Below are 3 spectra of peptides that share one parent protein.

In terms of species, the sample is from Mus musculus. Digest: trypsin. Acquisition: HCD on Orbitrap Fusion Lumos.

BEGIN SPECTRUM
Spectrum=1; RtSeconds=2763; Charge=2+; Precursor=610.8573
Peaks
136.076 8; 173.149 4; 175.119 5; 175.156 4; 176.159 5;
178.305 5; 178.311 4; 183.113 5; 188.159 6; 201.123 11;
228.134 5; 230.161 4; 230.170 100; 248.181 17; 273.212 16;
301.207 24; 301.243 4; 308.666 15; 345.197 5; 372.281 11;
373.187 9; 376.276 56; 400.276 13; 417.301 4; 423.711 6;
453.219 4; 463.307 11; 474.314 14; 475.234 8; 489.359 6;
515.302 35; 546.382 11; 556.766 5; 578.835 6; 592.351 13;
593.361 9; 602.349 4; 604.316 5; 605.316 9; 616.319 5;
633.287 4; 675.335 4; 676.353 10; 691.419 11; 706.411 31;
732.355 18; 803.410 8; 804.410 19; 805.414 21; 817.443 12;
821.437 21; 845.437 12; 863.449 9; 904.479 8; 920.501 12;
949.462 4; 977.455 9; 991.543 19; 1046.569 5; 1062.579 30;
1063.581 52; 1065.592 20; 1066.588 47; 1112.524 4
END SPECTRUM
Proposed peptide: (tmt)-AVDC(cam)GIK(tmt), 0.99
Assignments: tag ion at 230.170, a1 at 273.212, b1 at 301.207, y4-NH3++ at 345.197, a2 at 372.281, y1 at 376.276, b2 at 400.276, y2 at 489.359, b3 at 515.302, y3 at 546.382, parent-NH3++ at 602.349, b4 at 675.335, y4 at 706.411, b5 at 732.355, y5-NH3 at 804.410, a6 at 817.443, y5 at 821.437, b6 at 845.437, y6 at 920.501

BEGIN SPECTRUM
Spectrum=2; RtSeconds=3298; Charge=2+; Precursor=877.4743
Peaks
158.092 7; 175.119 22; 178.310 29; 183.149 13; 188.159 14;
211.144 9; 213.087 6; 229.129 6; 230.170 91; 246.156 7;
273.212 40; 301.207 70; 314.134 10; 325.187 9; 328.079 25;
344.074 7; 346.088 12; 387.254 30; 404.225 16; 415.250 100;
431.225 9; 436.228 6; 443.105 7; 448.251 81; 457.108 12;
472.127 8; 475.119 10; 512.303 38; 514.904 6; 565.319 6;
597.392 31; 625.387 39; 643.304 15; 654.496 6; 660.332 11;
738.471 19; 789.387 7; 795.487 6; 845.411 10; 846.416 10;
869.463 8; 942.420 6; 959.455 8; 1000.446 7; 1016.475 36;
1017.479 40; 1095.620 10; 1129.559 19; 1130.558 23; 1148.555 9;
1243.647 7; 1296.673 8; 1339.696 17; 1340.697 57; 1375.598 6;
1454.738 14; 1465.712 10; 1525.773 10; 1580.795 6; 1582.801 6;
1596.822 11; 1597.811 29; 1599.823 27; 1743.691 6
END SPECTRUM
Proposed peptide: (tmt)-ANPIIGNGGAPDTTAR, 0.99
Assignments: y1-NH3 at 158.092, y1 at 175.119, internal-PI-CO at 183.149, internal-PI at 211.144, internal-PD at 213.087, y2-NH3 at 229.129, tag ion at 230.170, y2 at 246.156, a1 at 273.212, b1 at 301.207, internal-PDT at 314.134, internal-NPI at 325.187, a2 at 387.254, b2 at 415.250, y4-NH3 at 431.225, y4 at 448.251, b3 at 512.303, a4 at 597.392, b4 at 625.387, y6-NH3 at 643.304, y6 at 660.332, b5 at 738.471, b6 at 795.487, y9 at 845.411, y9 M+1 at 846.416, y10-NH3 at 942.420, y10 at 959.455, y11 at 1016.475, y11 M+1 at 1017.479, y12 at 1129.559, y12 M+1 at 1130.558, y14 at 1339.696

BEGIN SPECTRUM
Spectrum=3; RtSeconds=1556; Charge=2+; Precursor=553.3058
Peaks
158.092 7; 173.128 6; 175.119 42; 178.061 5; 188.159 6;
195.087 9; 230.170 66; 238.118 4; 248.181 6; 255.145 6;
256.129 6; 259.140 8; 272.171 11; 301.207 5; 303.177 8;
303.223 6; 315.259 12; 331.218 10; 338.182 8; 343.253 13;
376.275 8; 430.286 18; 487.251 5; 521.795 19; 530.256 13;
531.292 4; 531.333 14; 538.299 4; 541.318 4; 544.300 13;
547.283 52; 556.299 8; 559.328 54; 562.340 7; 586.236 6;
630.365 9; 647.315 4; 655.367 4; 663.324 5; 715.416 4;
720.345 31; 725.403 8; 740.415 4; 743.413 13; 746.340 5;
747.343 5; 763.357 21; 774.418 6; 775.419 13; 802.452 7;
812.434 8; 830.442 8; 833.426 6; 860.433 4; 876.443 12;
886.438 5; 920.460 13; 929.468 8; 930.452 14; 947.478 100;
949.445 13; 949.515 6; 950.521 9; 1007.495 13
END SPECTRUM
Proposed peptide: (tmt)-LSEPSSTR, 0.99
Assignments: y1-NH3 at 158.092, y1 at 175.119, tag ion at 230.170, y2-NH3 at 259.140, a1 at 315.259, b1 at 343.253, b2 at 430.286, y5-NH3 at 530.256, a3 at 531.333, b3-H2O at 541.318, parent-H2O++ at 544.300, y5 at 547.283, b3 at 559.328, a5 at 715.416, b5-H2O at 725.403, b5 at 743.413, y7 at 763.357, a6 at 802.452, b6-H2O at 812.434, b6 at 830.442

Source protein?
Carbamoyl-phosphate synthase [ammonia], mitochondrial (Cps1, Q8C196).

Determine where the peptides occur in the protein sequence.
ANPIIGNGGAPDTTAR (97-112), AVDCGIK (222-228), LSEPSSTR (843-850).

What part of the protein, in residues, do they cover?
Coverage = 31/1500 residues = 2%.